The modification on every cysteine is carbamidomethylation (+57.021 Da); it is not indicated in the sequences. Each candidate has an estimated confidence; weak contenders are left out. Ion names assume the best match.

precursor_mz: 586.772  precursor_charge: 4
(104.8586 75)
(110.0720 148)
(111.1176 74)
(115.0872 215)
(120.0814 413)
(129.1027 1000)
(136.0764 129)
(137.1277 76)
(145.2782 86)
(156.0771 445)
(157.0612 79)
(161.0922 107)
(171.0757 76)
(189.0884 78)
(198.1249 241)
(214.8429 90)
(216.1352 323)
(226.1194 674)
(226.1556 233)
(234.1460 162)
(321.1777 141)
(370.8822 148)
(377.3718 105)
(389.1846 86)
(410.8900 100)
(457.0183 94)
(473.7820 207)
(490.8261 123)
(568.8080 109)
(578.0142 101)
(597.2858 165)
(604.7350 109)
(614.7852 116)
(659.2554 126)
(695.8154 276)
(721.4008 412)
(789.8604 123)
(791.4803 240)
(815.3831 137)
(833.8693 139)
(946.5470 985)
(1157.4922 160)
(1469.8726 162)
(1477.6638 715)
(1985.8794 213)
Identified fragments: immonium F at 120.0814, immonium Y at 136.0764, y_3 2+ at 161.0922, b_2-H2O at 198.1249, b_2 at 216.1352, y_2 at 234.1460, y_3 at 321.1777, y_5 at 597.2858, y_12 2+ at 695.8154, y_14 2+ at 789.8604, y_13 at 1477.6638
Ranking:
1. SKQFTSSTSYNRGDSTFESKS, highly likely
Formula: C98H150N28O39
Monoisotopic mass: 2343.0615 Da
Explained intensity: 28%
Protein match: Fibrinogen alpha chain (FGA, P02671)
Protein's organism: Homo sapiens
Precursor neutral mass: 2343.059 Da

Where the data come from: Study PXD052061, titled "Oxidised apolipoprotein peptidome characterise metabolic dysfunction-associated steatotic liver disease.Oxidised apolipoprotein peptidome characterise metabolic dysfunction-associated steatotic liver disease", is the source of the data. Sample source (organism): Homo sapiens. The sample: material: serum. Data were acquired on peptides that had not been treated with a protease. The data come from Q Exactive.